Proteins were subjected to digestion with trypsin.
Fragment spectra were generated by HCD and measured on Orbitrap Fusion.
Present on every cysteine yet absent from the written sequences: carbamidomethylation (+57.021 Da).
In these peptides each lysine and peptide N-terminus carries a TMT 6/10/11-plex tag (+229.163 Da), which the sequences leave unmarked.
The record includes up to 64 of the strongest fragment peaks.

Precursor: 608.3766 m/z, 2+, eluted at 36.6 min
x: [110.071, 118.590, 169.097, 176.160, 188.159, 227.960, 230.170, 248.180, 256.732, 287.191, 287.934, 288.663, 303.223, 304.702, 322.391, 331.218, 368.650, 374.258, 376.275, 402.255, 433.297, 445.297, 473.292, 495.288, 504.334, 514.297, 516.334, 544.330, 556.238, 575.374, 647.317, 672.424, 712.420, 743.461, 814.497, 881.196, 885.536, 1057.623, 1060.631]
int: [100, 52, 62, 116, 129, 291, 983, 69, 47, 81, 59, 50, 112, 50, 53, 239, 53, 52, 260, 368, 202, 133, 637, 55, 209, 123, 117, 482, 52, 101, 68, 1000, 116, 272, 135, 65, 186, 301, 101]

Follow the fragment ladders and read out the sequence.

The uncharged mass of the precursor at m/z 608.3766 (2+) is 1214.739 Da.

y ladder from the C-terminus, baseline water + proton = 19.018:
y1 376.275: +357.257 = K(+229.16)
y2 433.297: +57.022 = G
y3 504.334: +71.037 = A
y4 575.374: +71.040 = A
y5 672.424: +97.050 = P
y6 743.461: +71.037 = A
y7 814.497: +71.036 = A
y8 885.536: +71.039 = A
Interval from the last y ion to the full peptide (MH+): 330.21 = T with the terminal +229.16

Take a proton (1.007) as the start and read the b series from the N-terminus:
b1 331.218: +330.211 = T with the terminal +229.16
b2 402.255: +71.037 = A
b3 473.292: +71.037 = A
b4 544.330: +71.038 = A
b6 712.420: +168.090 = a gap that could be A + P
From the final b ion to the full peptide (MH+, water subtracted): 485.32 = a gap that could be K(+229.16) + Q

The spectrum matches TAAAPAAGK, whose calculated mass is 1214.739 Da.

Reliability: 99%
Fragment assignments: 376.28 y1, 433.30 y2, 504.33 y3, 575.37 y4, 672.42 y5, 743.46 y6, 814.50 y7, 885.54 y8, 331.22 b1, 402.26 b2, 473.29 b3, 544.33 b4, 712.42 b6, 303.22 a1, 374.26 a2, 445.30 a3, 516.33 a4, 169.10 int. AP, 230.17 tag ion